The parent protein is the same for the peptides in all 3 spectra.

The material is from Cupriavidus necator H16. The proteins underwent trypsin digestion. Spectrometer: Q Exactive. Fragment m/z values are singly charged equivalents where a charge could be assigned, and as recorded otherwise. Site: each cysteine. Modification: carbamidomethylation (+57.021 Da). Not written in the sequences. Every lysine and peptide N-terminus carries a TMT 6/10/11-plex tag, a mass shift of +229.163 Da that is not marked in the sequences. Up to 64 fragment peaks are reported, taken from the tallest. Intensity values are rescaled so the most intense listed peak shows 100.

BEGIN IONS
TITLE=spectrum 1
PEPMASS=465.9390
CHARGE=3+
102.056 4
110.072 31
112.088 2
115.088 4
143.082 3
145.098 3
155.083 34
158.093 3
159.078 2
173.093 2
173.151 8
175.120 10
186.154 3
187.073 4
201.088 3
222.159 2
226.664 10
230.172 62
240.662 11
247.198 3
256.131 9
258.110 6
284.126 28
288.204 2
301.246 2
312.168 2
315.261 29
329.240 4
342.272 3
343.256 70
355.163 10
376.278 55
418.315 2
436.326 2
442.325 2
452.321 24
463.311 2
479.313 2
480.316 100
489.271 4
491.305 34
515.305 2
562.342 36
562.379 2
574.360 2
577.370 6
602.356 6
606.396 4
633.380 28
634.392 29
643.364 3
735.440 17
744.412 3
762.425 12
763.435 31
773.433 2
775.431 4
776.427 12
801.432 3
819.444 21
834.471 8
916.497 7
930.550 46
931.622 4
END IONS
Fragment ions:
376.278: y1+ +K
491.305: y2+ +D
562.342: y3+ +A
633.380: y4+ +A
762.425: y5+ +E
819.444: y6+ +G
916.497: y7+ +P
343.256: b1+ +I
480.316: b2+ +H
240.662: b2++
577.370: b3+ +P
634.392: b4+ +G
763.435: b5+ +E
834.471: b6+ +A
744.412: y5-H2O+
801.432: y6-H2O+
315.261: a1+
452.321: a2+
606.396: a4+
735.440: a5+
115.088: AA-CO internal
143.082: AA internal
155.083: PG internal
159.078: GE-CO internal
173.093: EA-CO internal
187.073: GE internal
201.088: EA internal
258.110: GEA internal
284.126: PGE internal
355.163: PGEA internal
102.056: immonium E
110.072: immonium H
230.172: tag ion
Leading candidate: IHPGEAADK
Confidence: 0.99

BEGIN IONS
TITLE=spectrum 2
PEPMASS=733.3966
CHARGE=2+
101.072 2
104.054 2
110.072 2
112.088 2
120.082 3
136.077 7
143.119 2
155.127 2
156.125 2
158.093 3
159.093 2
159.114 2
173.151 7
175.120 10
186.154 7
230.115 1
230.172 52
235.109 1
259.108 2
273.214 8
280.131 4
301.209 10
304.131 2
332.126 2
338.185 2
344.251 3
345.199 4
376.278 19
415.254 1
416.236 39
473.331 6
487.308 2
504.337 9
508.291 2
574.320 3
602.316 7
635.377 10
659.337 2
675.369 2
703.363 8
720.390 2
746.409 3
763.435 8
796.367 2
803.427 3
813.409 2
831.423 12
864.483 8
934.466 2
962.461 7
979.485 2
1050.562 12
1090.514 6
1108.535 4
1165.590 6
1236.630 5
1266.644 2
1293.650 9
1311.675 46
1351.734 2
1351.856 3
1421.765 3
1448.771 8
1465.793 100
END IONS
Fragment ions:
376.278: y1+ +K
504.337: y2+ +Q
635.377: y3+ +M
763.435: y4+ +Q
864.483: y5+ +T
1050.562: y6+ +W
1165.590: y7+ +D
301.209: b1+ +A
416.236: b2+ +D
602.316: b3+ +W
703.363: b4+ +T
831.423: b5+ +Q
962.461: b6+ +M
1090.514: b7+ +Q
487.308: y2-NH3+
746.409: y4-NH3+
813.409: b5-H2O+
273.214: a1+
574.320: a3+
675.369: a4+
803.427: a5+
934.466: a6+
1465.793: precursor+
101.072: immonium Q
104.054: immonium M
159.093: immonium W
230.172: tag ion
Leading candidate: ADWTQMQK
Confidence: 0.99

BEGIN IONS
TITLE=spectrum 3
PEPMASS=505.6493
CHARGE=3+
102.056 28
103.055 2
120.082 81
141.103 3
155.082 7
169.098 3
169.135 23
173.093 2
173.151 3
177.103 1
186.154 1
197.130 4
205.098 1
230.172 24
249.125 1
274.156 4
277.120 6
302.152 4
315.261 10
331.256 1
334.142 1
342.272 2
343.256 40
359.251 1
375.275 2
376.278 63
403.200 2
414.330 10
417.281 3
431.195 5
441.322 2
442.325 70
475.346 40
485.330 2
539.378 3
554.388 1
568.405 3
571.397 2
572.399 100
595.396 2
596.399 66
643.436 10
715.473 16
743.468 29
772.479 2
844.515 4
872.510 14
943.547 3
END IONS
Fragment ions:
376.278: y1+ +K
475.346: y2+ +V
572.399: y3+ +P
643.436: y4+ +A
772.479: y5+ +E
343.256: b1+ +L
442.325: b2+ +V
539.378: b3+ +P
596.399: b4+ +G
743.468: b5+ +F
872.510: b6+ +E
943.547: b7+ +A
359.251: y1-NH3+
554.388: y3-H2O+
315.261: a1+
414.330: a2+
568.405: a4+
715.473: a5+
844.515: a6+
141.103: AP-CO internal
155.082: PG internal
169.098: AP internal
169.135: VP-CO internal
177.103: GF-CO internal
197.130: VP internal
205.098: GF internal
249.125: FE-CO internal
277.120: FE internal
302.152: PGF internal
334.142: GFE internal
431.195: PGFE internal
102.056: immonium E
120.082: immonium F
230.172: tag ion
Leading candidate: LVPGFEAPVK
Confidence: 0.99

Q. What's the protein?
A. Glutamine synthetase (glnA1, Q0K990).

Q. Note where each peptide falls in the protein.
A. ADWTQMQK (235-242), LVPGFEAPVK (325-334), IHPGEAADK (389-397).

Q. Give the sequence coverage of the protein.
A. Covered residues: 27/471 (6%).